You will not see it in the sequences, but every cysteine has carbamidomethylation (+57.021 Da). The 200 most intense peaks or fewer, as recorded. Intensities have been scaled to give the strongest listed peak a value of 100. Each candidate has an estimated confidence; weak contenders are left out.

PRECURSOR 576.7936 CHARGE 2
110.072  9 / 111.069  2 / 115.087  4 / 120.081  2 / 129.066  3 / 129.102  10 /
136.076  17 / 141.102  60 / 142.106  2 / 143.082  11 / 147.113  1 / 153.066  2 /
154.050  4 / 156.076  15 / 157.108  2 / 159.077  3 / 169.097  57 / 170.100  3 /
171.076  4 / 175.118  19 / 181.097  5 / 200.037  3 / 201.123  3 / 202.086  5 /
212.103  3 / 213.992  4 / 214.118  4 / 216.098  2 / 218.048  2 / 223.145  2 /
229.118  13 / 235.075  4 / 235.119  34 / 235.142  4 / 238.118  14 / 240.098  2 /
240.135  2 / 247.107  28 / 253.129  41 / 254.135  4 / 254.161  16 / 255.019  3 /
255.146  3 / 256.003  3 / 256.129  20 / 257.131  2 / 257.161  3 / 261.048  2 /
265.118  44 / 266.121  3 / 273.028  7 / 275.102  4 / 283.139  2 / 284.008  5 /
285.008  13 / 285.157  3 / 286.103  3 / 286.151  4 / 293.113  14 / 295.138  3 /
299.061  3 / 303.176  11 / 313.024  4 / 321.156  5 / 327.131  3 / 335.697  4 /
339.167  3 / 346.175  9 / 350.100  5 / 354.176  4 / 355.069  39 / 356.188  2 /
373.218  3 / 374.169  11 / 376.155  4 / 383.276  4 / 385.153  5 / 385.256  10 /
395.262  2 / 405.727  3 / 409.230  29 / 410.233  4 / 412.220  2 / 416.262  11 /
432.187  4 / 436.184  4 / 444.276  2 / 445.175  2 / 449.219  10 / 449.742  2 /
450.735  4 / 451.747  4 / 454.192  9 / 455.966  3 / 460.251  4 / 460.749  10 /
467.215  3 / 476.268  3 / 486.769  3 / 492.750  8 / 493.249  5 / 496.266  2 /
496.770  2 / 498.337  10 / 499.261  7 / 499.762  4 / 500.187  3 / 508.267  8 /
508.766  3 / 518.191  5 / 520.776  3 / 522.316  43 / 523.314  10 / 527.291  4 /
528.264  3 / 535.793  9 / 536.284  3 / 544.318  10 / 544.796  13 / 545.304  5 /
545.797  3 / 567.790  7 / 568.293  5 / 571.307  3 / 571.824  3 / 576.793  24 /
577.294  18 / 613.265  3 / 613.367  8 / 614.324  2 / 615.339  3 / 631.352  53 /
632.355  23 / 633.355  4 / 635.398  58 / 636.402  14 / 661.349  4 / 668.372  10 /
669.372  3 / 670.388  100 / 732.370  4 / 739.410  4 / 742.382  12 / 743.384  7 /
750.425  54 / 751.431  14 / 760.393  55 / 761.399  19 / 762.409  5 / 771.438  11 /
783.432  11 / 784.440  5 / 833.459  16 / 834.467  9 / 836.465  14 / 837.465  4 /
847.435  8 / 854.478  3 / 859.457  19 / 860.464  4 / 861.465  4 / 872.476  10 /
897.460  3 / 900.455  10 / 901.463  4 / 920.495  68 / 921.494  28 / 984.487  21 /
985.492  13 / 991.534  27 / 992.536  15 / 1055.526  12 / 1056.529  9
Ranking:
#1 PASM(ox)DLLRPH (confidence 0.99)
Chemical formula: C49H81N15O15S
Mass error: -2.7 ppm
Matched intensity: 48%
Protein match: Lck-interacting transmembrane adapter 1 (LIME1, Q9H400)
Species: Homo sapiens
Residues the ladder does not order: none
Fragment matches:
156.076  y1
253.129  y2
409.230  y3
522.316  y4
635.398  y5
750.425  y6
897.460  y7
984.487  y8
492.750  y8 2+
1055.526  y9
528.264  y9 2+
169.097  b2
256.129  b3
518.191  b5
900.455  b8
450.735  b8 2+
499.261  b9 2+
235.119  y2-H2O
833.459  y7-CH4SO
920.495  y8-CH4SO
460.749  y8-CH4SO 2+
991.534  y9-CH4SO
496.266  y9-CH4SO 2+
238.118  b3-H2O
339.167  b4-CH4SO
385.153  b4-H2O
454.192  b5-CH4SO
613.265  b6-H2O
836.465  b8-CH4SO
141.102  a2
544.796  precursor-CH4SO 2+
567.790  precursor-H2O 2+
576.793  precursor 2+
350.100  internal SM(ox)D
376.155  internal M(ox)DL
383.276  internal LLR
110.072  imm H
142.106  a2 M+1
170.100  b2 M+1
254.135  y2 M+1
257.131  b3 M+1
410.233  y3 M+1
493.249  y8 2+ M+1
496.770  y9-CH4SO 2+ M+1
499.762  b9 2+ M+1
568.293  precursor-H2O 2+ M+1
577.294  precursor 2+ M+1
636.402  y5 M+1
751.431  y6 M+1
834.467  y7-CH4SO M+1
837.465  b8-CH4SO M+1
901.463  b8 M+1
921.494  y8-CH4SO M+1
985.492  y8 M+1
992.536  y9-CH4SO M+1
1056.529  y9 M+1

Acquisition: Sample: Homo sapiens. Tandem mass spectra were obtained by HCD.